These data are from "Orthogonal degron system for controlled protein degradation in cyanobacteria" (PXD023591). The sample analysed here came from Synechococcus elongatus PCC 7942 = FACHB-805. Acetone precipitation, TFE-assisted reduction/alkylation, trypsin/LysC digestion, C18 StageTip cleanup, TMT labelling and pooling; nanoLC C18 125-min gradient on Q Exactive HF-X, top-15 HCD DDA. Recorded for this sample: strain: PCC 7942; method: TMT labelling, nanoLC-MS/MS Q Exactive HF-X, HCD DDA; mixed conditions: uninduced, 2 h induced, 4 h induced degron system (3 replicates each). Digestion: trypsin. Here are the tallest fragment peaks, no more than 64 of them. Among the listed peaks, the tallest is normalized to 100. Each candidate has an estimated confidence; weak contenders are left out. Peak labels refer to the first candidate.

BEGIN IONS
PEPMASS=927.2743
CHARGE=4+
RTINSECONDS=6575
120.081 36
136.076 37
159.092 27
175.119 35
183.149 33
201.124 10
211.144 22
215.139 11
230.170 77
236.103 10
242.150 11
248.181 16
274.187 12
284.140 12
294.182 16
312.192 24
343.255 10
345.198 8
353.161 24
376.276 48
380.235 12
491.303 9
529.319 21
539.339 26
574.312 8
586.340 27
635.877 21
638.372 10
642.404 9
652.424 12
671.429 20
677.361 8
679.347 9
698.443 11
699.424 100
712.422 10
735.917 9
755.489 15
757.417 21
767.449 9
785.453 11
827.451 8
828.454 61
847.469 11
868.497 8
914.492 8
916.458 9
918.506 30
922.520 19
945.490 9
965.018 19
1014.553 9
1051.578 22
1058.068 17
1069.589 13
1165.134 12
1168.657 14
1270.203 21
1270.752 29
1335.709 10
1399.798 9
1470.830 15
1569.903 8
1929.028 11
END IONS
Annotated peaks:
mz,ion
175.119,y1+
274.187,y2+
574.312,y5+
1270.752,y9+
635.877,y9++
1399.798,y10+
1470.830,y11+
735.917,y11++
1569.903,y12+
785.453,y12++
914.492,y14++
1929.028,y15+
965.018,y15++
1014.553,y16++
1058.068,y17++
1165.134,y19++
1270.203,y21++
343.255,b1+
698.443,b5+
1051.578,b8-NH3+
294.182,int(PIT-H2O)
312.192,int(PIT)
159.092,imm W
230.170,whole tag
Matches:
1) (+229.16)-LANGLPWSVPITLSVTEEVAEPLK(+229.16)EGGWVR (prob. 0.99)
Molecular formula: C165[13C]8H275N39[15N]2O48; Monoisotopic mass: 3705.0547 Da; Mass error: +3.6 ppm; Explained intensity: 36%; Backbone bonds with an ion: 15 of 29; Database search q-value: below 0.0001; Species: Synechococcus elongatus